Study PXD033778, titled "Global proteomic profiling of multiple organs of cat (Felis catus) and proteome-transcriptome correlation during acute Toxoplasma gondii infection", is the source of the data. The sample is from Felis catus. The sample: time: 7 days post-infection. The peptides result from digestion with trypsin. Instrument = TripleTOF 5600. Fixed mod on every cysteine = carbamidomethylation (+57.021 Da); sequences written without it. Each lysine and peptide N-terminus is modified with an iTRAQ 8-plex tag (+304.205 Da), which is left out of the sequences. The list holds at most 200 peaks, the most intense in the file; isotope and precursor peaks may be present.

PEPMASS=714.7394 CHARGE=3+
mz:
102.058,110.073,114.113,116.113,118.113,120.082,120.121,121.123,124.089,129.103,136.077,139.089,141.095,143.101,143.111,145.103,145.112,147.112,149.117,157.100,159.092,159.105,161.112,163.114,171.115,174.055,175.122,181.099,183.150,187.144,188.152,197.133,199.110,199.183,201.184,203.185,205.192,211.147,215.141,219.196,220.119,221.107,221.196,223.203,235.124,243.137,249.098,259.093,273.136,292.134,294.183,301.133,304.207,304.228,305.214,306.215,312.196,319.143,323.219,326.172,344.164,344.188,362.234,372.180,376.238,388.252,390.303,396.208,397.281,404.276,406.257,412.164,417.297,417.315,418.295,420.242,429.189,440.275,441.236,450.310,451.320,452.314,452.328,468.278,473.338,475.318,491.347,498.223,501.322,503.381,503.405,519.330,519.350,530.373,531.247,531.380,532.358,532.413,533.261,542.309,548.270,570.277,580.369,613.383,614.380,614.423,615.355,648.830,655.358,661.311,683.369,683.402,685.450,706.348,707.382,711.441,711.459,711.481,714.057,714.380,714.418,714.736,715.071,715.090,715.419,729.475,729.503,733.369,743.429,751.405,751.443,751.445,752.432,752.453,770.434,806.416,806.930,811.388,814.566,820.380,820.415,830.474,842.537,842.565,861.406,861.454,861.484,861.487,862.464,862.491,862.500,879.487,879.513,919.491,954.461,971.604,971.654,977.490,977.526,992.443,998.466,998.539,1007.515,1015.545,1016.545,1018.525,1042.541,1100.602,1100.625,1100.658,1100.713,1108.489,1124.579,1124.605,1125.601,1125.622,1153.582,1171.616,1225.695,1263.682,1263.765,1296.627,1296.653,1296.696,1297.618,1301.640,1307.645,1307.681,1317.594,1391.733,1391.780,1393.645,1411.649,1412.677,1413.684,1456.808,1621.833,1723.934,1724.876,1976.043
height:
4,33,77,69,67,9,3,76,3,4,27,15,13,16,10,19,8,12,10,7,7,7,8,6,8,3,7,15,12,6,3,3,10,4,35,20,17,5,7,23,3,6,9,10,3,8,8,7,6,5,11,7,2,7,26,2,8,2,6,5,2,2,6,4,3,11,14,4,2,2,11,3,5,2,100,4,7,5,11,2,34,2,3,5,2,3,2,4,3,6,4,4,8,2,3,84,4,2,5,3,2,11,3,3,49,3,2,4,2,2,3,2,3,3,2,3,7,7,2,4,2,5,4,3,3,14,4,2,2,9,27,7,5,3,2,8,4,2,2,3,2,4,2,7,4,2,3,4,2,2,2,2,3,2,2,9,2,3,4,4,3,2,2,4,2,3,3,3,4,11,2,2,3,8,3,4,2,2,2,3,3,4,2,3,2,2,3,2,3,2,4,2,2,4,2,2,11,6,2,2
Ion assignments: 451.32: y1 +K, 614.38: y2 +Y, 751.44: y3 +H, 879.49: y4 +Q, 1042.54: y5 +Y, 1171.62: y6 +E, 806.42: y10++, 418.30: b1 +I, 531.38: b2 +I, 729.48: b4 +PT, 842.57: b5 +L, 971.60: b6 +E, 1100.66: b7 +E, 1391.78: b9 +YQ, 861.49: y4-H2O, 862.46: y4-NH3, 1153.58: y6-H2O, 711.48: b4-H2O, 390.30: a1, 503.38: a2, 814.57: a5, 714.74: p+++, 429.19: int YQH, 441.24: int PTLE, 570.28: int PTLEE, 110.07: imm(H), 136.08: imm(Y), 305.21: intact tag, 114.11: reporter ion, 116.11: reporter ion, 118.11: reporter ion, 120.12: reporter ion, 306.22: intact tag 13C, 715.07: p+++ 13C, 752.45: y3 13C, 862.49: y4-H2O 13C
Peptide call: IIPTLEEYQHYK 0.99
Modified residues: only the fixed ones
Mass error: -0.9 ppm
Intensity explained: 45%
Protein's organism: Felis catus
Precursor neutral mass: 2141.196 Da